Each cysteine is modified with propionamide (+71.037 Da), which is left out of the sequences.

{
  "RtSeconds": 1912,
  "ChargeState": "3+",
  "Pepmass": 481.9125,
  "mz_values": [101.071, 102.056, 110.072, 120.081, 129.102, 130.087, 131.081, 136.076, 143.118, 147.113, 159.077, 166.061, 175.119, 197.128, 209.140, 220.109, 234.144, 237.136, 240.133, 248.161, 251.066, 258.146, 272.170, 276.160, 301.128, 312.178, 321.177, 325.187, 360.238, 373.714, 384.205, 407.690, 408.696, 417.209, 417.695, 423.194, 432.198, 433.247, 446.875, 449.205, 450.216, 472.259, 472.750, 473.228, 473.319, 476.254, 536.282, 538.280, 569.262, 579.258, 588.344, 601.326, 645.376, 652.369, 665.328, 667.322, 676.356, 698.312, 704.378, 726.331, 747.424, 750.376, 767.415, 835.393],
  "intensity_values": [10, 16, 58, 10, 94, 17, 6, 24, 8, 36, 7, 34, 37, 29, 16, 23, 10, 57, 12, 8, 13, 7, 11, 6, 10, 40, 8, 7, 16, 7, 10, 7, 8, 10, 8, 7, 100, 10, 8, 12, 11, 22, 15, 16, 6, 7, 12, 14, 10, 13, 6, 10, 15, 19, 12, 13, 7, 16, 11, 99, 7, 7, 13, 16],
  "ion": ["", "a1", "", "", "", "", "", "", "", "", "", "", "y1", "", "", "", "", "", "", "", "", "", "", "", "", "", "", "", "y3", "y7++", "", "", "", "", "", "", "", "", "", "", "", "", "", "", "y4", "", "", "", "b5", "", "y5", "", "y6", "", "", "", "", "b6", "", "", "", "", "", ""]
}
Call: ERPEGETGDLGKR
Confidence in the match: good
Formula: C58H98N20O23; Mass error: +3.0 ppm; Intensity explained: 11%; Bonds covered: 7 of 12; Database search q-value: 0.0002; From protein: Chromodomain-helicase-DNA-binding protein 3 (CHD3, Q12873); Protein's organism: Homo sapiens; Order taken from the database: E1-G5, G11-K12

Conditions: This sample is of Homo sapiens origin. Recorded for this sample: material: anti-Flag immunoprecipitate from whole-cell lysate; extract: Flag affinity pull-down, SDS-PAGE gel bands. The sample was digested using trypsin. Instrument: Q Exactive HF, HCD.